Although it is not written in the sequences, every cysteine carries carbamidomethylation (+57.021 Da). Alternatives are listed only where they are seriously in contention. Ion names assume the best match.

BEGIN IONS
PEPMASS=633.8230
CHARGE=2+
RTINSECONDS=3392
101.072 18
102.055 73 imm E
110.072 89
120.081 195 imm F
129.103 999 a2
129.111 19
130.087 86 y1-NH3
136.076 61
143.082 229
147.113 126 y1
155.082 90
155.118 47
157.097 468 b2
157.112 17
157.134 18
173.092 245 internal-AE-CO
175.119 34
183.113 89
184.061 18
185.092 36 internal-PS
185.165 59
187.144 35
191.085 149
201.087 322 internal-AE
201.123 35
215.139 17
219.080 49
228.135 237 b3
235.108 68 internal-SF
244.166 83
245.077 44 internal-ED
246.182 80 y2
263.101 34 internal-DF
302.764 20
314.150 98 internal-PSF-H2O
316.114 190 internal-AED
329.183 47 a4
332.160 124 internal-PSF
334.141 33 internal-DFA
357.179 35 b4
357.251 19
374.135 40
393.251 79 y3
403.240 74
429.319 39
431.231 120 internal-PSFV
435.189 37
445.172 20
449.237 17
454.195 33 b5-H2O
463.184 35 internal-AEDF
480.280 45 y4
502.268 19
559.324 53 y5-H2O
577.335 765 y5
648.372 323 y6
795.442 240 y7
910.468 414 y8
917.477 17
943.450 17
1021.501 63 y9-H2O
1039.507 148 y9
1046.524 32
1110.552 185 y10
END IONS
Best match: GVAEDFAPSFVK
Confidence in the match: 0.99
Monoisotopic mass: 1265.6292 Da
Error: +1.8 ppm
Intensity explained: 80%
Bond coverage: 10 of 11
Neutral mass: 1265.631 Da

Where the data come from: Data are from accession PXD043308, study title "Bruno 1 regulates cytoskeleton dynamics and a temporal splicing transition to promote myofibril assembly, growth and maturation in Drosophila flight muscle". This sample is of Drosophila melanogaster origin. Sample details: material: flight muscle. The sample was digested using trypsin. Instrument: Q Exactive HF; fragmentation: HCD.